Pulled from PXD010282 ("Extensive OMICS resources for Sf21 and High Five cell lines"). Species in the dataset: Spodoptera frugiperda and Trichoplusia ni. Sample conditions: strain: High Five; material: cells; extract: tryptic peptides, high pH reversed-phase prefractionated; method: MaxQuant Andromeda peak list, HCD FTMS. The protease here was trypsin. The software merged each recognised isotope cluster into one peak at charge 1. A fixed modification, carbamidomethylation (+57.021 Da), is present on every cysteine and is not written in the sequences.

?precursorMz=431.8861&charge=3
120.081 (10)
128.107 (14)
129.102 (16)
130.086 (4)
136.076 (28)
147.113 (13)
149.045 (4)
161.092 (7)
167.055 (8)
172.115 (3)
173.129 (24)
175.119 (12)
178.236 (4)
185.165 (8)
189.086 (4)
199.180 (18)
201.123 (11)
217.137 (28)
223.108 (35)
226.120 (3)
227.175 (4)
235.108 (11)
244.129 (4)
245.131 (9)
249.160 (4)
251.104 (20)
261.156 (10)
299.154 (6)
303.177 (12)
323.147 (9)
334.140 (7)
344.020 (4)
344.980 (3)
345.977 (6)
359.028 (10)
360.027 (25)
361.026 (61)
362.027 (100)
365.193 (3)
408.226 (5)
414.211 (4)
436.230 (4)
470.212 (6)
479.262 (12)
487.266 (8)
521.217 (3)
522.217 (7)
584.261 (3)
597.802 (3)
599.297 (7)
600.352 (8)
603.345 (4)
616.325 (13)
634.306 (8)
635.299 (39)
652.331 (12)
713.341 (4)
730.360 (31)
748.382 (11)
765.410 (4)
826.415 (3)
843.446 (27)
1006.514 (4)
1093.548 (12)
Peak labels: 730.360 [y6+], 136.076 [immonium Y], 843.446 [y7+], 173.129 [a2+], 129.102 [y1-H2O+], 147.113 [y1+], 616.325 [y5+], 479.262 [y4+], 1093.548 [y9+], 201.123 [b2+], 120.081 [immonium F], 261.156 [y2+], 323.147 [internal-NHA], 599.297 [y5-NH3+], 470.212 [internal-NHAF], 408.226 [y3+], 1006.514 [y8+], 244.129 [y2-NH3+], 130.086 [y1-NH3+], 713.341 [y6-NH3+], 436.230 [internal-INHA], 597.802 [y10++], 826.415 [y7-NH3+], 365.193 [internal-INH]
Putative IDs:
#1 VTSYINHAFNK 0.90
Molecular formula: C59H88N16O17
Monoisotopic mass: 1292.6513 Da
Error: -11.5 ppm
Intensity explained: 33%
Observed mass: 1292.636 Da